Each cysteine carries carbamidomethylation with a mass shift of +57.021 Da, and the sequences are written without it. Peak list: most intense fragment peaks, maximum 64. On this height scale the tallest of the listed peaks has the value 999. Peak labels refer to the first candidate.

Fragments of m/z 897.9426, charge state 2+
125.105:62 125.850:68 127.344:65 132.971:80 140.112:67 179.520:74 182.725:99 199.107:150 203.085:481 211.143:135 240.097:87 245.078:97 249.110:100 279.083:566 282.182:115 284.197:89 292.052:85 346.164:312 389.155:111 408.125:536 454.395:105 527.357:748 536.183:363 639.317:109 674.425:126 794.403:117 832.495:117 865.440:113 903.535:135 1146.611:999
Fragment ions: 527.357 is y5, 674.425 is y6 +F, 832.495 is y8 +SA, 903.535 is y9 +A, 1146.611 is y12 +GDA, 279.083 is b2 +M[Oxidation]M, 408.125 is b3 +E, 536.183 is b4 +Q, 211.143 is int(PL), 282.182 is int(PLA), 284.197 is int(LAV)
Call: M[Oxidation]MEQIGDAASAFPLAVK (fair, 70%); else MM[Oxidation]EQIGDAASAFPLAVK (speculative, 30%)
The peaks do not settle the modification site.

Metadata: The study covers Spodoptera frugiperda and Trichoplusia ni. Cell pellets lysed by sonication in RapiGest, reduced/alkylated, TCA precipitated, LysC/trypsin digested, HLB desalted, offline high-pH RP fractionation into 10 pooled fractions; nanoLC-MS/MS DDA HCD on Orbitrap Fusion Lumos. The sample: strain: High Five; material: cells; extract: tryptic peptides, high pH reversed-phase prefractionated; method: MaxQuant Andromeda peak list, HCD FTMS. The digest was prepared with trypsin. Where isotope peaks gave a fragment's charge, it was converted to its singly charged m/z.